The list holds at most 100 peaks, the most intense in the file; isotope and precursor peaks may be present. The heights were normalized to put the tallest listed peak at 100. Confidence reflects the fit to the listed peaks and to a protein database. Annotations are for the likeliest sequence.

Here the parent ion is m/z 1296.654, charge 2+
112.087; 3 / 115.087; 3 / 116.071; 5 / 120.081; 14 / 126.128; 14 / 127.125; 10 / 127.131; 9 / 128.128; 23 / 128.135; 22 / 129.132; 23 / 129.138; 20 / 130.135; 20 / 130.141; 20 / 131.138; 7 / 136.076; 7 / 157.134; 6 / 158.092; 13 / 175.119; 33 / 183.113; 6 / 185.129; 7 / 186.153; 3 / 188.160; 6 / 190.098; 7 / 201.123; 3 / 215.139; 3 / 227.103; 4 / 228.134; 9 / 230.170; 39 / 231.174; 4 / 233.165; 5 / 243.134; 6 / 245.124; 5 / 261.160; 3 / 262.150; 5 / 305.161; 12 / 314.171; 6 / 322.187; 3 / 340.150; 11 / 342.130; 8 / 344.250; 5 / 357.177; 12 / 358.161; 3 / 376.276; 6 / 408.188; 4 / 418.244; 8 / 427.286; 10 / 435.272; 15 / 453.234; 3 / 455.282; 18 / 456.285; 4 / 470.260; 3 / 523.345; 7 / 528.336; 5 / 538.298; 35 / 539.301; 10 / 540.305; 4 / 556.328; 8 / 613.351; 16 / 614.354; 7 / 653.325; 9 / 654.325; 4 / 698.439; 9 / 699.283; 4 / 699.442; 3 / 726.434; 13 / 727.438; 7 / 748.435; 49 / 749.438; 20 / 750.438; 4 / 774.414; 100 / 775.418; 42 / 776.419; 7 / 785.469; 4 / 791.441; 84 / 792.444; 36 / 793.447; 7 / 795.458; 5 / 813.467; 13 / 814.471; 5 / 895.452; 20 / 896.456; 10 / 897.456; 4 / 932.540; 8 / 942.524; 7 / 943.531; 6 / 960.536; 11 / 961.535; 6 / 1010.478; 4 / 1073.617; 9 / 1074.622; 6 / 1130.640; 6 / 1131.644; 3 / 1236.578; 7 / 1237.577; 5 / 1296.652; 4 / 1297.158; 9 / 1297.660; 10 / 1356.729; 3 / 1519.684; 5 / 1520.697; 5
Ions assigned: 175.119 = y(1); 262.150 = y(2); 538.298 = y(4); 653.325 = y(5); 895.452 = y(7); 1010.478 = y(8); 1236.578 = y(10); 1519.684 = y(13); 455.282 = b(2); 556.328 = b(3); 613.351 = b(4); 726.434 = b(5); 813.467 = b(6); 960.536 = b(7); 1073.617 = b(8); 1130.640 = b(9); 1356.729 = b(11); 158.092 = y(1)-17; 245.124 = y(2)-17; 408.188 = y(3)-17; 795.458 = b(6)-18; 942.524 = b(7)-18; 427.286 = a(2); 528.336 = a(3); 698.439 = a(5); 785.469 = a(6); 932.540 = a(7); 1296.652 = precursor^2; 340.150 = internal EDL-18; 342.130 = internal PED; 358.161 = internal EDL; 699.283 = internal PEDLED; 112.087 = imm. R-17; 120.081 = imm. F; 136.076 = imm. Y; 230.170 = whole tag; 126.128 = reporter; 127.125 = reporter; 127.131 = reporter; 128.128 = reporter; 128.135 = reporter; 129.132 = reporter; 129.138 = reporter; 130.135 = reporter; 130.141 = reporter; 131.138 = reporter; 231.174 = whole tag 13C; 456.285 = b(2) 13C; 539.301 = y(4) 13C; 540.305 = y(4) 13C2; 614.354 = b(4) 13C; 654.325 = y(5) 13C; 699.442 = a(5) 13C; 727.438 = b(5) 13C; 814.471 = b(6) 13C; 896.456 = y(7) 13C; 897.456 = y(7) 13C2; 943.531 = b(7)-18 13C; 961.535 = b(7) 13C; 1074.622 = b(8) 13C; 1131.644 = b(9) 13C; 1237.577 = y(10) 13C; 1297.158 = precursor^2 13C; 1297.660 = precursor^2 13C2; 1520.697 = y(13) 13C
Assignment: (tmt)-PQTGLSFLGPEPEDLEDLYSR [0.99]
Modified residues: a TMT 6/10/11-plex tag on the N-terminus
Molecular formula: C113[13C]4H179N26[15N]O39
Calculated monoisotopic mass: 2591.2958 Da
Bond coverage: 15 of 20
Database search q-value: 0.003
Protein: 26S proteasome regulatory subunit 6B (Psmc4, P54775)
Residues: 23-43
Measured neutral mass: 2591.293 Da
Residues the ladder does not order: P1-Q2, P10-E11, P12-E13, L15-E16, L18-Y19

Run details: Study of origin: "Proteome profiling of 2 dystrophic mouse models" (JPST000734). The origin of the sample is Mus musculus. Sample details: strain: C57BL/6 background; material: tibialis anterior muscle; health: mixed: healthy and Duchenne muscular dystrophy models; multiplexed genotypes: wild type, mdx, mdx52 (3 mice each); fraction: IEF fraction 09. The proteins were cleaved with trypsin. The fragmentation method was HCD, and the measurements were made on Q Exactive.